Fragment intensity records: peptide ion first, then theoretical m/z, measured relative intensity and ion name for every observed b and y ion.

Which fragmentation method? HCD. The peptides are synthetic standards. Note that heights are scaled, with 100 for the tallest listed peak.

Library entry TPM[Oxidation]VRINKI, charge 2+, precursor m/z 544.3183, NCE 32
```text
132.102 (6) "y1"
199.108 (16) "b2"
260.197 (17) "y2"
346.143 (3) "b3"
374.240 (5) "y3"
445.212 (3) "b4"
445.268 (11) "y7(2+)"
478.771 (32) "b8(2+)"
493.794 (100) "y8(2+)"
601.313 (5) "b5"
643.425 (16) "y5"
714.397 (4) "b6"
742.493 (19) "y6"
828.440 (15) "b7"
889.529 (30) "y7"
956.535 (8) "b8"
986.582 (6) "y8"
```

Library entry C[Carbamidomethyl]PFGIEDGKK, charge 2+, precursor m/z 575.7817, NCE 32
```text
147.113 (100) "y1"
258.091 (16) "b2"
332.229 (49) "y3"
405.159 (63) "b3"
447.256 (41) "y4"
462.181 (13) "b4"
495.766 (70) "y9(2+)"
689.383 (18) "y6"
746.404 (89) "y7"
819.334 (9) "b7"
893.473 (83) "y8"
990.525 (18) "y9"
```

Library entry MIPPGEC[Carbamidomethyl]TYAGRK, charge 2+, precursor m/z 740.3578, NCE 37
```text
147.113 (21) "y1"
431.272 (14) "y4"
569.769 (100) "y10(2+)"
594.336 (18) "y5"
618.296 (96) "y11(2+)"
695.383 (27) "y6"
855.414 (27) "y7"
984.457 (14) "y8"
1041.478 (39) "y9"
1138.531 (65) "y10"
1235.584 (30) "y11"
```